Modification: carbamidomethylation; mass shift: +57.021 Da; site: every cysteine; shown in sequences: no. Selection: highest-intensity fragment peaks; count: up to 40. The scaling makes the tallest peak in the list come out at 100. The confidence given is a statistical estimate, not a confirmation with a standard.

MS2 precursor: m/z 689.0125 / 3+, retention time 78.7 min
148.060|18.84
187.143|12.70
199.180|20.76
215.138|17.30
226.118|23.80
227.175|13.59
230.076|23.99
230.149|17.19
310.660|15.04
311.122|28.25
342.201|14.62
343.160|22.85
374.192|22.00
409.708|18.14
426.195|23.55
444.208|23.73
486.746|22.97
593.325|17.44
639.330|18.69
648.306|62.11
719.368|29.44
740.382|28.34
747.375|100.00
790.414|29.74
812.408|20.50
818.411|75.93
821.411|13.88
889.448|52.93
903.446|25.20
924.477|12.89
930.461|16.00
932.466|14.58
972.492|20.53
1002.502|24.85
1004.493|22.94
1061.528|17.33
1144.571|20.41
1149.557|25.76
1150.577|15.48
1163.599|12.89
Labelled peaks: y1 at 148.060 | y2 at 311.122 | y5 at 639.330 | y6 at 740.382 | y7 at 903.446 | y8 at 1004.493 | b6 at 648.306 | b7 at 747.375 | b7^2 at 374.192 | b8 at 818.411 | b8^2 at 409.708 | b9 at 889.448 | b11 at 1061.528 | b16^2 at 821.411 | b10-H2O at 972.492 | b10-H2O^2 at 486.746 | b12-H2O at 1144.571 | b16-H2O^2 at 812.408 | a8 at 790.414 | int TK at 230.149
Potential peptides:
1) AARDAYVAATATYTKSLYE (99%)
Formula: C92H141N23O31 | Monoisotopic mass: 2064.0164 Da | Precursor error: -0.3 ppm | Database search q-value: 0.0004 | Precursor neutral mass: 2064.016 Da | Residues the ladder does not order: A1-Y6, T10-A11, K15-S16

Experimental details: Metaproteomics of free-living bacterioplankton (0.2–3 µm) during a North Sea spring phytoplankton bloom, sampled at 7 am and 9 pm on three consecutive days to resolve semi-diurnal changes, plus single morning samples six days before and four days after to capture longer-term changes. Each filter was analysed in replicate by gel fractionation LC-MS/MS. Sample conditions: organism: bacterioplankton community (unclassified bacteria); material: seawater, 0.2-3 µm filter fraction (free-living bacteria); setting: coastal North Sea, 1 m depth, spring phytoplankton bloom; time: sampling day 7; time of day: 9 pm (late); fraction: gel slice 19. Digestion enzyme: trypsin. Measured on Q Exactive (HCD).